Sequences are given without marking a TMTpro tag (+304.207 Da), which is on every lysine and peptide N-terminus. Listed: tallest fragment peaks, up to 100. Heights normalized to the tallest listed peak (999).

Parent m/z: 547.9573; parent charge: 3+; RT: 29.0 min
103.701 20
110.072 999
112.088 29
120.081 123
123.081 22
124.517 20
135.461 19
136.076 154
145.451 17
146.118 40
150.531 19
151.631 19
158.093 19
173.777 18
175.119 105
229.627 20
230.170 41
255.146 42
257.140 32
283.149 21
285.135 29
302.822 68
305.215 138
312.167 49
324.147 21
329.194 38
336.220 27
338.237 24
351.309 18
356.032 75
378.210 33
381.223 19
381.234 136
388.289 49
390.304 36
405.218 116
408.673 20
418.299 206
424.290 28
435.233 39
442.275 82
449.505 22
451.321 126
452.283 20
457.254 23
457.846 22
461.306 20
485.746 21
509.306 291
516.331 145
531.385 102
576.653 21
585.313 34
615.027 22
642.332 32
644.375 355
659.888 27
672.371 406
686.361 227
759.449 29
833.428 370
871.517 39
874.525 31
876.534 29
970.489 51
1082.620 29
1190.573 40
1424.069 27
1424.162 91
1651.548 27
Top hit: FGYHFTQQGPR
Assignment confidence: 99%
Mods: only the fixed ones
Elemental formula: C70[13C]7H109N19[15N]2O19
Measured neutral mass: 1640.850 Da
Peak annotations: 110.07 = imm(H) | 112.09 = imm(R-NH3) | 120.08 = imm(F) | 136.08 = imm(Y) | 158.09 = y1-NH3 | 175.12 = y1 | 255.15 = y2-NH3 | 257.14 = internal-HF-CO | 285.14 = internal-HF | 305.22 = whole tag | 312.17 = y3-NH3 | 329.19 = y3 | 405.22 = b4^2 | 424.29 = a1 | 452.28 = b1 | 457.25 = y4 | 485.75 = y8^2 | 509.31 = b2 | 585.31 = y5 | 644.38 = a3 | 672.37 = b3 | 686.36 = y6 | 833.43 = y7 | 970.49 = y8 | 1190.57 = y10

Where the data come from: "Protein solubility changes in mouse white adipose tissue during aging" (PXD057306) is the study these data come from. The specimen is from Mus musculus. The study examines how protein solubility (the insoluble proteome) changes in mouse white adipose tissue with aging. Soluble and insoluble tissue fractions were labeled with 18-plex TMT, pooled into one mix, and analyzed as a series of basic pH reverse phase fractions. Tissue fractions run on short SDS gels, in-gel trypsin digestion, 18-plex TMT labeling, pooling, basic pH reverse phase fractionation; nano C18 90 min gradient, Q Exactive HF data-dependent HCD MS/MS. Conditions of this sample: run type: fraction series; material: white adipose tissue; fraction: basic pH reverse phase fraction 40. Digestion was done with trypsin. Tandem mass spectra were obtained on Q Exactive HF by means of HCD fragmentation.